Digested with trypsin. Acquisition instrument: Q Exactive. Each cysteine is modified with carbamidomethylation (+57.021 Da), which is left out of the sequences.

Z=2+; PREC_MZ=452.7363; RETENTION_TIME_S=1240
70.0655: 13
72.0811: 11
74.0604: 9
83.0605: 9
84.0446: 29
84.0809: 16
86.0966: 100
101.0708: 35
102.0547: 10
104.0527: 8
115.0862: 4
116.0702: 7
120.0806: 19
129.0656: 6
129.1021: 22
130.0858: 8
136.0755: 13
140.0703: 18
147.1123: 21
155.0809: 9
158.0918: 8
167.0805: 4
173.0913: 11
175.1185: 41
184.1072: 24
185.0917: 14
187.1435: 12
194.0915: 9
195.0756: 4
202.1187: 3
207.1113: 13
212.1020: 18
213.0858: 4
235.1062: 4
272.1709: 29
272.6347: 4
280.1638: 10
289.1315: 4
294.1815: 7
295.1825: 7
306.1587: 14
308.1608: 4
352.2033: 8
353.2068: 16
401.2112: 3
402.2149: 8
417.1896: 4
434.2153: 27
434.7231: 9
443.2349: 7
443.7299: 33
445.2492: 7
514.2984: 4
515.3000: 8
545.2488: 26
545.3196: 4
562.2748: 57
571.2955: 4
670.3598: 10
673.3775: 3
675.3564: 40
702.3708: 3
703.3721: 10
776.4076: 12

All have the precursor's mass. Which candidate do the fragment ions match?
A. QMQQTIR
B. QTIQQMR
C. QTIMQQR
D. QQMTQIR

QTIQQMR (B). A count of matched b and y ions gives 2 for A, 6 for B, 4 for C and 2 for D.

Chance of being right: 99%
Annotation: 86.0966 = imm(L/I); 562.2748 = y4; 175.1185 = y1; 675.3564 = y5; 101.0708 = a1; 443.7299 = precursor-18^2+; 84.0446 = imm(Q-17); 434.2153 = y3; 545.2488 = y4-17; 212.1020 = b2-18; 306.1587 = y2; 776.4076 = y6; 74.0604 = imm(T); 158.0918 = y1-17; 104.0527 = imm(M); 213.0858 = b2-17; 289.1315 = y2-17; 417.1896 = y3-17; 202.1187 = a2